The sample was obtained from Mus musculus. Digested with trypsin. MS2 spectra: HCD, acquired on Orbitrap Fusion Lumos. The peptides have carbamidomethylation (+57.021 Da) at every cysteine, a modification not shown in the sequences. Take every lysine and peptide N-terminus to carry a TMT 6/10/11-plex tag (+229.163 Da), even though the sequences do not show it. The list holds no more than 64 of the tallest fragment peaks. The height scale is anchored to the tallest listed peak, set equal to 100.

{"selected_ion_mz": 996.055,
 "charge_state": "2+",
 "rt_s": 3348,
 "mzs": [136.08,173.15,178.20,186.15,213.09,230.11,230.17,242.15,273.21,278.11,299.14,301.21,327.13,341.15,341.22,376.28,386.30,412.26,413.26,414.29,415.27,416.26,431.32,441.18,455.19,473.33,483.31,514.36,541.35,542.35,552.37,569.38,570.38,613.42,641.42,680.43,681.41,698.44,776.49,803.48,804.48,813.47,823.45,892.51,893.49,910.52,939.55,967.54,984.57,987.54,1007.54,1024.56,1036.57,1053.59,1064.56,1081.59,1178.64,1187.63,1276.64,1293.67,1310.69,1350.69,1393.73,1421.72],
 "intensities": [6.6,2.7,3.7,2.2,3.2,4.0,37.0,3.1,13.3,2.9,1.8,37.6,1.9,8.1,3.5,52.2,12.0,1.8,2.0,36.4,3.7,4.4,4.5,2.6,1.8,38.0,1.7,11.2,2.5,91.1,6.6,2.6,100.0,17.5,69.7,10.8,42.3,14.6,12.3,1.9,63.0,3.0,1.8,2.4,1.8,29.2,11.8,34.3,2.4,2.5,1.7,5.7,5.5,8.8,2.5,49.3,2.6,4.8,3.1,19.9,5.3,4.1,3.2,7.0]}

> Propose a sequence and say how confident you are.
* AIQVYYNPDQPPK	very strong, 99%

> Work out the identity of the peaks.
376.28 y1+
473.33 y2+
570.38 y3+
698.44 y4+
813.47 y5+
910.52 y6+
1024.56 y7+
1187.63 y8+
1350.69 y9+
301.21 b1+
414.29 b2+
542.35 b3+
641.42 b4+
804.48 b5+
967.54 b6+
1081.59 b7+
1178.64 b8+
1293.67 b9+
1421.72 b10+
552.37 y3-H2O+
680.43 y4-H2O+
681.41 y4-NH3+
892.51 y6-H2O+
893.49 y6-NH3+
1007.54 y7-NH3+
1064.56 b7-NH3+
1276.64 b9-NH3+
273.21 a1+
386.30 a2+
514.36 a3+
613.42 a4+
776.49 a5+
939.55 a6+
1053.59 a7+
1393.73 a10+
987.54 precursor-NH3++
213.09 int. PD
242.15 int. IQ
278.11 int. YN
299.14 int. YY-CO
327.13 int. YY
341.15 int. PDQ
341.22 int. IQV
441.18 int. YYN
455.19 int. NPDQ
136.08 Imm-Y
230.17 tag ion